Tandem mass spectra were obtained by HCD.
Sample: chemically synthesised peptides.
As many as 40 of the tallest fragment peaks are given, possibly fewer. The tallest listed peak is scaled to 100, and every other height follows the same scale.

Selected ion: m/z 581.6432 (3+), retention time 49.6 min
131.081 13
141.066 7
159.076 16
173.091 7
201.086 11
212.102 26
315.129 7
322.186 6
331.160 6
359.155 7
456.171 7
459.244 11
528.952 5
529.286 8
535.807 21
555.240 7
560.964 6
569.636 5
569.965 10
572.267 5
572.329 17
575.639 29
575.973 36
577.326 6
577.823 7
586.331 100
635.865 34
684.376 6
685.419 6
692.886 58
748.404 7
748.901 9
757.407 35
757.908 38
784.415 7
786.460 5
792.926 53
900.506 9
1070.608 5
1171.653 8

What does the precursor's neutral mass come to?
Evaluating 3 × (m/z − 1.00728) gives 1741.908 Da.

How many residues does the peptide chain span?
It contains 16 residues.

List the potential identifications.
* GTAENVTGLNTILHFR, 0.99

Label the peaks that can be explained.
322.186,y2
459.244,y3
572.329,y4
685.419,y5
786.460,y6
900.506,y7
1070.608,y9
535.807,y9^2
1171.653,y10
586.331,y10^2
635.865,y11^2
692.886,y12^2
757.407,y13^2
792.926,y14^2
528.952,y14^3
159.076,b2
359.155,b4
572.267,b6
577.326,y10-H2O^2
577.823,y10-NH3^2
684.376,y12-NH3^2
748.404,y13-H2O^2
748.901,y13-NH3^2
784.415,y14-NH3^2
141.066,b2-H2O
212.102,b3-H2O
456.171,b5-NH3
555.240,b6-NH3
131.081,a2
331.160,a4
575.639,parent-H2O^3
575.973,parent-NH3^3
173.091,int(TA)
201.086,int(AE)
315.129,int(AEN)
529.286,y14^3 iso1
757.908,y13^2 iso1